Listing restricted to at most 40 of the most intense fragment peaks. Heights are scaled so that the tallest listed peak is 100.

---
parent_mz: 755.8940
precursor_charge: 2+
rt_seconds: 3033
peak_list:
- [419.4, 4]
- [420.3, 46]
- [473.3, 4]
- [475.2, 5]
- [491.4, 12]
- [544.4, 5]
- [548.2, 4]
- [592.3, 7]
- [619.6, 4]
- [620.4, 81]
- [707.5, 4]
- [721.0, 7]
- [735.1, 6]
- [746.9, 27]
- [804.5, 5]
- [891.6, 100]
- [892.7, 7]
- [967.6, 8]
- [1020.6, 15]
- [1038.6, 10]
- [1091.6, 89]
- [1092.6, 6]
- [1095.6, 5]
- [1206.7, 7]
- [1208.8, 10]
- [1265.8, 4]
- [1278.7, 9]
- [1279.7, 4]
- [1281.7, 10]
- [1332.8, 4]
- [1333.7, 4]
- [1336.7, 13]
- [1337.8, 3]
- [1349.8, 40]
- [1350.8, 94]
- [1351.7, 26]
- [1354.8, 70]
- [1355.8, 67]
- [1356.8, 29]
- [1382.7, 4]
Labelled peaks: 544.4 -> y6; 707.5 -> y7; 891.6 -> y9; 1020.6 -> y10; 1091.6 -> y11; 420.3 -> b1; 491.4 -> b2; 620.4 -> b3; 804.5 -> b5; 967.6 -> b6; 1038.6 -> b7; 1095.6 -> b8; 1208.8 -> b9; 1265.8 -> b10; 1336.7 -> b11; 592.3 -> a3; 746.9 -> prec-H2O^2; 892.7 -> y9 M+1; 1092.6 -> y11 M+1; 1337.8 -> b11 M+1
Best candidate: [+304.2071]-DAEPSYAGLGAR
Conf.: very strong
Next best: none in contention
PTMs: a TMTpro tag on the N-terminus
Theoretical neutral mass: 1509.7748 Da
Precursor error: -0.9 ppm
Matched intensity: 53%
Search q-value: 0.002

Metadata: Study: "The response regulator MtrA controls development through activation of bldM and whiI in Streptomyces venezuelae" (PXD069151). The sample under study is from Streptomyces venezuelae. Sample details: strain: NRRL B-65442; material: mycelium from agar colonies; time: 5 days; mixed channels: wild type and mtrA deletion, each on MYM agar and R2YE agar; genome: NZ_CP018074.1. Proteins were cut into peptides with trypsin. Which instrument and fragmentation? Orbitrap Eclipse and CID. Expect fragment mass errors of up to 0.5 m/z.